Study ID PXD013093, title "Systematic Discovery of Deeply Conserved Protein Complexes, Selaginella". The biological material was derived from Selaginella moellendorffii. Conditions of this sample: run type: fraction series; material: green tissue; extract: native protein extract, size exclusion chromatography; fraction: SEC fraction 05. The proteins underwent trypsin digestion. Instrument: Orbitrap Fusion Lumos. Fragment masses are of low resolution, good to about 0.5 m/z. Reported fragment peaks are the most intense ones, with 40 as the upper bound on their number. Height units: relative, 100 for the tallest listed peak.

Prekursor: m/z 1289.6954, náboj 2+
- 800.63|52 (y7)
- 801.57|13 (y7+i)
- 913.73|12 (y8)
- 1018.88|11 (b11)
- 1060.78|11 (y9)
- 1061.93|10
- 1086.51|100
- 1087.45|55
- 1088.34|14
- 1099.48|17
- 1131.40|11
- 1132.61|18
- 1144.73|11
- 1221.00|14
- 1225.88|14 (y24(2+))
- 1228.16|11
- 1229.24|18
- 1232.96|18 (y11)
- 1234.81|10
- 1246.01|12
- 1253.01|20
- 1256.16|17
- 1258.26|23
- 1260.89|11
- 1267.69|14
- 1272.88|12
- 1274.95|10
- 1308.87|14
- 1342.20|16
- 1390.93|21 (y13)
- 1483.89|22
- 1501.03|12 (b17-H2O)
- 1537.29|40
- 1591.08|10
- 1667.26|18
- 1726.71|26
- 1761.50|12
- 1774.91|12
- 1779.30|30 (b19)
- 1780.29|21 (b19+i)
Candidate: AGLVTSAATFVAVASTAFLPEDNVVK
Reliability: 0.90
Other contenders: none
Chemical formula: C117H188N28O37 | Explained intensity: 27% | Bonds covered: 7 of 25 | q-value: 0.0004 | Observed mass: 2577.376 Da | Stretches of unproven order: A1-G2, L3-V11, A12-V13, A14-S15, T16-A17, P20-K26